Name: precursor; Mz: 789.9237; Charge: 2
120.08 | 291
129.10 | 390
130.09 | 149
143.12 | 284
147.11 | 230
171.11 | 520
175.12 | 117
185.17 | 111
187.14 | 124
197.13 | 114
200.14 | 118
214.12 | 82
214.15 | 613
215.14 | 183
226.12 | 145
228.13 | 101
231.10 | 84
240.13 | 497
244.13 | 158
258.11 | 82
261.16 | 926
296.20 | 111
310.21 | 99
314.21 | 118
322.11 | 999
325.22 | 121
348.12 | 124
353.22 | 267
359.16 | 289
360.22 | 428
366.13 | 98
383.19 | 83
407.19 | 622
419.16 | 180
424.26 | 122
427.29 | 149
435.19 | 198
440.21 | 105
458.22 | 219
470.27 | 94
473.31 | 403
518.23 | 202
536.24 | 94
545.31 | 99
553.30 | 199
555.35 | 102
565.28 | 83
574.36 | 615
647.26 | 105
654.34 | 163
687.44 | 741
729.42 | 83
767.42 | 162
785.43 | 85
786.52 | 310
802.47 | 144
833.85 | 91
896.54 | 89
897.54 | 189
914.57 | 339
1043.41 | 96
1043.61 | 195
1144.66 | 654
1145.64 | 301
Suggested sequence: VAC[Trioxidation]ITEQVLTLVNK
Match probability: 90%
Competing matches: -
Mods: trioxidation on C3
Error: -0.4 ppm
Share of listed intensity explained: 69%
Source protein: Dolichyl-diphosphooligosaccharide--protein glycosyltransferase subunit 1 (RPN1, P04843)
Species: Homo sapiens
Observed mass: 1577.833 Da
Marked peaks: y1-H2O+ 129.10, y1-NH3+ 130.09, a2+ 143.12, y1+ 147.11, b2+ 171.11, int. IT-CO 187.14, int. IT-H2O 197.13, int. QV-CO 200.14, int. VN 214.12, int. IT 215.14, int. QV 228.13, int. TE 231.10, y2-NH3+ 244.13, int. EQ 258.11, y2+ 261.16, int. VLT-H2O 296.20, int. VLT 314.21, b3+ 322.11, int. TEQ 359.16, y3+ 360.22, a4+ 407.19, int. VLTL 427.29, b4+ 435.19, int. TEQV 458.22, y4+ 473.31, b5-H2O+ 518.23, b5+ 536.24, y5+ 574.36, b6-H2O+ 647.26, y6+ 687.44, y7+ 786.52, y8-NH3+ 897.54, y8+ 914.57, y9+ 1043.61, y10+ 1144.66

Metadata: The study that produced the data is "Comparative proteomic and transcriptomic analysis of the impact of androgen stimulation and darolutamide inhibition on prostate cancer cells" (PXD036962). The sample derives from Homo sapiens. Sample details: strain: VCaP; material: prostate cancer cell line. enzyme=trypsin. Peptides were fragmented with HCD and the spectra were recorded on Q Exactive Plus.